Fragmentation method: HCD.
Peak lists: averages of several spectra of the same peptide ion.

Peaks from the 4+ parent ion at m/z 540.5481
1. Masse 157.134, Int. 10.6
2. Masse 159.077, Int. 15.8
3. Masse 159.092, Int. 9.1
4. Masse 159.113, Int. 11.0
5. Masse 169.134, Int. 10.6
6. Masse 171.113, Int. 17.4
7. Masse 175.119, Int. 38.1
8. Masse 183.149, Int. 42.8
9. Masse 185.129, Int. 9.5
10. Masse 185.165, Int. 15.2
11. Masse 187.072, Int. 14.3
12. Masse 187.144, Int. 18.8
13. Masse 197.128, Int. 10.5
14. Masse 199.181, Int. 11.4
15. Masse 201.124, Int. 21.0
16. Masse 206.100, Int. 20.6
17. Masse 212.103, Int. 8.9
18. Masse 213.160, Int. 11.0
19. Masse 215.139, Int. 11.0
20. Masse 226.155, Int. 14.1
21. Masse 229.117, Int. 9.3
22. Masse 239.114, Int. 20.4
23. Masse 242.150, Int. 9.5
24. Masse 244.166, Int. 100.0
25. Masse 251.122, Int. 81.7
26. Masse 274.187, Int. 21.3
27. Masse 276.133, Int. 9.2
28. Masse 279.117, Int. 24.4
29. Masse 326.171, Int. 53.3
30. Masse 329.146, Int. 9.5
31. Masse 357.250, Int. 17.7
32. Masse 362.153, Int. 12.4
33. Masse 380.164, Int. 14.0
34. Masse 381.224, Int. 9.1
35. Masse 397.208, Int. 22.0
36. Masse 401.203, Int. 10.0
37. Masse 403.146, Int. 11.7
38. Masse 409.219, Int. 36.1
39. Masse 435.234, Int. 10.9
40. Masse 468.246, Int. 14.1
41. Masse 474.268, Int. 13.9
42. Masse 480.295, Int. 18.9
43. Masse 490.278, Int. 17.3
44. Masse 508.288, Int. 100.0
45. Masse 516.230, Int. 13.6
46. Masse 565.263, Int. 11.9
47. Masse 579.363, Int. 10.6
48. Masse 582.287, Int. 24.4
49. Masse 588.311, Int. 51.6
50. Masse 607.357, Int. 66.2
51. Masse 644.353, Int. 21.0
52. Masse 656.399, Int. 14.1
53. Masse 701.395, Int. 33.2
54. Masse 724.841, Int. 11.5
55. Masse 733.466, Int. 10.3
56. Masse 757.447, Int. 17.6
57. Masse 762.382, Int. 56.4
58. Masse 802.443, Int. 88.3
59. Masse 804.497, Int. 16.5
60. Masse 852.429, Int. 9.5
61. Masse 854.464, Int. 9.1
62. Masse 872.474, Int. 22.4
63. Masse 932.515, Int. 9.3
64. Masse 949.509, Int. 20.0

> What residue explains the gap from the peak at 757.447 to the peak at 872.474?
The spacing comes out at 115.027. That corresponds to aspartate (D), residue mass 115.027.

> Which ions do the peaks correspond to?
[(244.166, "y2 +PK"), (357.250, "y3 +I"), (656.399, "y6 +DAI"), (757.447, "y7 +T"), (872.474, "y8 +D"), (239.114, "b2 +HT"), (409.219, "b4 +GL"), (508.288, "b5 +V"), (607.357, "b6 +V"), (932.515, "b9 +PLD"), (644.353, "b13++"), (226.155, "y2-H2O"), (854.464, "y8-H2O"), (490.278, "b5-H2O"), (949.509, "b19-H2O++"), (381.224, "a4"), (480.295, "a5"), (579.363, "a6"), (326.171, "int PLD"), (329.146, "int NVD"), (397.208, "int PLDA"), (401.203, "int TDAI"), (403.146, "int DTDA"), (468.246, "int PLDAA"), (582.287, "int PLDAAN")]

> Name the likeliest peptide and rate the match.
  HTGLVVPLDAANVDTDAIIPK | 99%

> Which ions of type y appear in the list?
y2, y3, y6, y7 and y8.

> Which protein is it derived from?
3-isopropylmalate dehydratase small subunit (leuD, P30126), residues 8 to 28.

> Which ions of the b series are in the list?
b2, b4, b5, b6, b9 and b13.

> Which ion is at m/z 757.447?
Peak m/z 757.447 -> y7: the last 7 residues (TDAIIPK), charge 1+.